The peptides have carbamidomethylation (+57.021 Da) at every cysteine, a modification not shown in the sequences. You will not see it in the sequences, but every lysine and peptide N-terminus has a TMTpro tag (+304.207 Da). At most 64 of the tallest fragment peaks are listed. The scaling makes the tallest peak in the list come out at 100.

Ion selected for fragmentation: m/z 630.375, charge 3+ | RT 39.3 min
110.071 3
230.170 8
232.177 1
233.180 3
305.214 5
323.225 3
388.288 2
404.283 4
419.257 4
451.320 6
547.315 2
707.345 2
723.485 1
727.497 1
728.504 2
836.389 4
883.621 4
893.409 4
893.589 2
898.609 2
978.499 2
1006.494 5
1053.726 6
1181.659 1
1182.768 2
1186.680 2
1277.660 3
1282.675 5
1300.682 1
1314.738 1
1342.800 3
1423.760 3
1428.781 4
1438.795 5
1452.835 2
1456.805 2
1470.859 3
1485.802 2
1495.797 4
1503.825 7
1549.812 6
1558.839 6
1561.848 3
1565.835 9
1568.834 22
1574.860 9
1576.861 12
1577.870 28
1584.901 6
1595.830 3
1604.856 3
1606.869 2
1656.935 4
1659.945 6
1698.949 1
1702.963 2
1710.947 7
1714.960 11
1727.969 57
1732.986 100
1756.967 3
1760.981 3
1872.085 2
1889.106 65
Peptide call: NQCEGIKK
How sure: strong, 90%
Alternative assignments: none found
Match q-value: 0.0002
Organism: Rattus norvegicus
Ion assignments: prec = 1889.106, y1 = 451.320, y4 = 1053.726, tag ion = 305.214, b6 = 1006.494, b7 = 1438.795, b4 = 836.389, y2 = 883.621, b1 = 419.257, b5 = 893.409, y6 = 1342.800, y7 = 1470.859, b2 = 547.315, y5 = 1182.768, a6 = 978.499, b3 = 707.345, y7-18 = 1452.835

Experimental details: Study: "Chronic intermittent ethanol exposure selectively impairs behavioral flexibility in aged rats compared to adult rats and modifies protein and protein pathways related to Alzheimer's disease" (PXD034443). The biological source of the sample is Rattus norvegicus. Conditions of this sample: material: hippocampus; time: young adult (8 weeks old at start); tmt mix: ethanol gavage and water gavage rats; fraction: 8. Peptides were produced with trypsin as the protease. Analysis was carried out on Q Exactive HF.